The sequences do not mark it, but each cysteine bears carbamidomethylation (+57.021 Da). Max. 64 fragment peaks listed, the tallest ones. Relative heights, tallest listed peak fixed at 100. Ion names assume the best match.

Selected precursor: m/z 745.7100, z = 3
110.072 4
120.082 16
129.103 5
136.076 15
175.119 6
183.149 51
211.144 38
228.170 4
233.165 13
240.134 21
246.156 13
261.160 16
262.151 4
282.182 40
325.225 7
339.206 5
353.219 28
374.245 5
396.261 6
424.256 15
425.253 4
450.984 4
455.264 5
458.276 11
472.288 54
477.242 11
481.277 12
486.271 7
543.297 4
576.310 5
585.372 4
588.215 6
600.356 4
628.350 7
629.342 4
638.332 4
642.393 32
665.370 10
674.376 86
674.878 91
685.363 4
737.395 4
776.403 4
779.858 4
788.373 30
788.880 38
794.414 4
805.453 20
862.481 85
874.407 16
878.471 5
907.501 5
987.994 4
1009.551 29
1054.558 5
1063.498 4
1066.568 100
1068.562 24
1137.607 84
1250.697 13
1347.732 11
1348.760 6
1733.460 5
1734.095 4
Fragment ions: 175.119 = y1 +R | 262.151 = y2 +S | 472.288 = y4 +PI | 585.372 = y5 +L | 642.393 = y6 +G | 805.453 = y7 +Y | 862.481 = y8 +G | 1009.551 = y9 +F | 1066.568 = y10 +G | 1137.607 = y11 +A | 1250.697 = y12 +L | 1347.732 = y13 +P | 674.376 = y13++ | 455.264 = y4-NH3 | 665.370 = y13-H2O++ | 788.373 = b15-H2O++ | 183.149 = internal PL-CO | 211.144 = internal PL | 282.182 = internal APL | 339.206 = internal PLAG | 353.219 = internal APLA | 486.271 = internal PLAGF | 543.297 = internal PLAGFG | 120.082 = imm. F | 136.076 = imm. Y | 674.878 = y13++ isotope | 788.880 = b15-H2O++ isotope
Best hit: VMDNSRNAPLAGFGYGLPISR
Confidence: 90%
Mods: none
Molecular formula: C98H155N29O29S
Calculated mass: 2234.1266 Da
Precursor mass error: -8.2 ppm
Intensity explained: 76%
Bond coverage: 12 of 20
Protein: [Pyruvate dehydrogenase (acetyl-transferring)] kinase isozyme 4, mitochondrial (PDK4, Q16654)
Position in protein: 318-338
Protein's organism: Homo sapiens
Neutral mass: 2234.108 Da
Order not shown by the fragments: V1-A8, P18-I19

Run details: The sample material stems from Homo sapiens. MS/MS fragmentation: HCD.